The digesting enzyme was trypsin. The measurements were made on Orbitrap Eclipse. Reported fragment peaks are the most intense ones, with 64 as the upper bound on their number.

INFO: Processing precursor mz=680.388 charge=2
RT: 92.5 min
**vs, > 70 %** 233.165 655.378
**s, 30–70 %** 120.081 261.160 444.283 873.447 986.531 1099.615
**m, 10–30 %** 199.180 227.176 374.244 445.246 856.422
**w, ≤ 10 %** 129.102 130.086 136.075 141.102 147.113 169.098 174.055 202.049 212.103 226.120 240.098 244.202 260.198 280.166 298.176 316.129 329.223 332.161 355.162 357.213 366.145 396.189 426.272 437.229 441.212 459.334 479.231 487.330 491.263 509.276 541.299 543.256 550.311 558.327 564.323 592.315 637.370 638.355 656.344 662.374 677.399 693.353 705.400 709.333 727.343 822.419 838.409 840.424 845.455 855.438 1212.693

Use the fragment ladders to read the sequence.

The precursor is at m/z 680.388, its charge is 2+, and its neutral mass is 1358.761 Da.

y ladder, read from the C-terminal end, beginning with water plus a proton (19.018):
y1 147.113: +128.095 = K
y2 260.198: +113.085 = L/I
y4 444.283: +184.085 = tentatively P + S, order unknown
y5 558.327: +114.044 = N
y6 655.378: +97.051 = P
y 873.447: +218.069 = tentatively A + M(+15.99), or M + S, order unknown
y 986.531: +113.084 = L/I
y 1099.615: +113.084 = L/I
y 1212.693: +113.078 = L/I
Going from the last y ion to the whole peptide (MH+): 147.08 = F

b series, N-terminal residue first, counted from a proton (1.007):
b2 261.160: +260.153 = tentatively F + L/I, order unknown
b3 374.244: +113.084 = L/I
b4 487.330: +113.086 = L/I
b 705.400: +218.070 = tentatively A + M(+15.99), or M + S, order unknown

Reading, N- to C-terminus: FLLL<gap 218.070>PN<gap 184.085>LK (unresolved stretches are given as masses). Each L may be isoleucine.

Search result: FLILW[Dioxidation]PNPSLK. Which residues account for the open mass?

The gap of 218.070 is W[Dioxidation], calculated 218.069.
The gap of 184.085 is PS, calculated 184.085.
Calculated mass 1358.760 Da; observed 1358.761 Da.

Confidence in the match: fairly high, 90%
Fragment annotation: imm. F = 120.081 | y1-H2O = 129.102 | y1-NH3 = 130.086 | y1 = 147.113 | int LI-CO = 199.180 | int PN = 212.103 | int LI = 227.176 | a2 = 233.165 | y2 = 260.198 | b2 = 261.160 | int PSL-H2O = 280.166 | int PSL = 298.176 | int W[Dioxidation]P = 316.129 | y3-H2O = 329.223 | int LW[Dioxidation] = 332.161 | b3 = 374.244 | int PNPS = 396.189 | y4-H2O = 426.272 | y7++ = 437.229 | y4 = 444.283 | int ILW[Dioxidation] = 445.246 | a4 = 459.334 | b4 = 487.330 | int PNPSL = 509.276 | y5-NH3 = 541.299 | int LW[Dioxidation]PN = 543.256 | y9++ = 550.311 | y5 = 558.327 | y6-H2O = 637.370 | y6-NH3 = 638.355 | y6 = 655.378 | a5 = 677.399 | b5 = 705.400 | y7-H2O = 855.438 | y7-NH3 = 856.422 | y7 = 873.447 | y8 = 986.531 | y9 = 1099.615 | y10 = 1212.693